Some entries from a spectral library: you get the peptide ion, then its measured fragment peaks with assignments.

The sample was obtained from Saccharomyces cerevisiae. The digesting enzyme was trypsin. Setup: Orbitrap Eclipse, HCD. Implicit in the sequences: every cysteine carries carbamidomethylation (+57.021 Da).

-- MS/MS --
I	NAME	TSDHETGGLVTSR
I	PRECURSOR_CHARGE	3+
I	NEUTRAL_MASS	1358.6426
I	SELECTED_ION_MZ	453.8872
1200.873=5% | 898.389=28% [b9] | 880.381=10% [b9-H2O] | 871.385=5% | 870.404=9% | 790.443=8% [y8] | 785.304=53% [b8] | 768.291=6%
767.297=7% [b8-H2O] | 763.365=5% | 728.273=5% | 689.389=10% [y7] | 678.306=6% | 652.326=8% | 630.331=10% | 575.350=5% [y5]
570.215=10% [b5] | 552.205=4% [b5-H2O] | 528.785=5% | 524.214=10% | 497.267=6% | 489.267=6% | 462.266=84% [y4] | 444.254=7% [y4-H2O]
441.172=7% [b4] | 435.699=8% | 413.175=5% [a4] | 390.196=5% | 363.197=100% [y3] | 346.173=6% [y3-NH3] | 301.130=6% | 284.104=4%
262.150=16% [y2] | 245.126=4% [y2-NH3] | 218.149=6% | 203.099=4% | 189.087=4% [b2] | 181.636=14% | 175.118=19% [y1] | 173.128=5%
Match confidence: 0.99

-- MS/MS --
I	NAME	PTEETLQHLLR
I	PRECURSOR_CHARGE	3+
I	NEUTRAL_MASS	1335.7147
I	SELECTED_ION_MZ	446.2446
1009.580=33% [y8] | 880.534=37% [y7] | 779.493=25% [y6] | 746.390=29% | 680.354=24% | 666.400=59% [y5] | 651.341=29% | 643.414=59%
620.334=36% [y10^2+] | 573.318=31% | 563.294=63% | 561.308=35% [y9-NH3^2+] | 538.345=94% [y4] | 530.333=28% | 401.286=49% [y3] | 288.201=59% [y2]
269.677=27% [y4^2+] | 241.080=21% | 231.097=37% [TE internal] | 221.127=100% | 215.102=22% | 205.664=21% | 204.870=19% | 204.256=20%
203.102=22% [TE-CO internal] | 181.649=22% | 181.633=89% | 175.118=27% [y1] | 171.113=23% [a2] | 161.121=17% | 159.092=23% | 151.418=15%
Match confidence: 0.99

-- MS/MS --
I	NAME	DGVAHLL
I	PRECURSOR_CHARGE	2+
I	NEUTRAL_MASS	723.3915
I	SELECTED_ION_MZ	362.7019
1038.655=4% | 651.348=9% | 609.369=5% [y6] | 554.330=7% | 552.344=5% [y5] | 509.310=4% | 480.221=5% [b5] | 478.277=5%
453.281=43% [y4] | 441.249=10% | 421.256=5% | 418.243=8% | 414.927=4% | 403.170=8% | 387.201=9% | 382.244=19% [y3]
365.192=6% | 322.186=53% | 308.171=26% | 304.178=5% | 299.075=3% | 294.180=21% | 272.122=3% [b3] | 251.149=14%
245.184=5% [y2] | 240.134=15% | 233.163=4% | 229.128=3% | 226.117=27% | 223.154=8% | 209.102=100% | 192.076=16%
181.646=5% | 181.627=10% | 181.107=11% | 173.055=10% [b2] | 172.071=8% | 166.960=3% | 166.060=6% | 155.044=4% [b2-H2O]
Match confidence: 0.99

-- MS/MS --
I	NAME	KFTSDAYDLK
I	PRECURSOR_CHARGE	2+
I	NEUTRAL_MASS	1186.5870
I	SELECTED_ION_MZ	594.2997
1059.499=80% [y9] | 1041.490=19% [b9] | 973.423=29% | 960.438=17% | 941.388=7% | 928.404=59% [b8] | 912.429=100% [y8] | 911.389=10% [b8-NH3]
910.399=8% [b8-H2O] | 894.415=8% [y8-H2O] | 831.390=9% | 811.382=25% [y7] | 765.419=11% | 759.326=12% | 748.417=8% | 747.406=7%
724.355=8% [y6] | 718.303=8% | 666.354=15% | 653.243=7% | 650.318=9% [b6] | 609.323=20% [y5] | 586.289=14% | 585.795=32%
585.302=32% [parent-H2O^2+] | 584.815=7% | 579.280=8% [b5] | 577.284=7% | 538.289=8% [y4] | 423.222=14% | 421.209=8% | 375.224=12% [y3]
276.170=13% [b2] | 260.196=65% [y2] | 249.123=11% [FT internal] | 239.112=14% | 228.133=8% | 200.139=19% | 187.143=18% | 181.636=21%
Match confidence: 0.99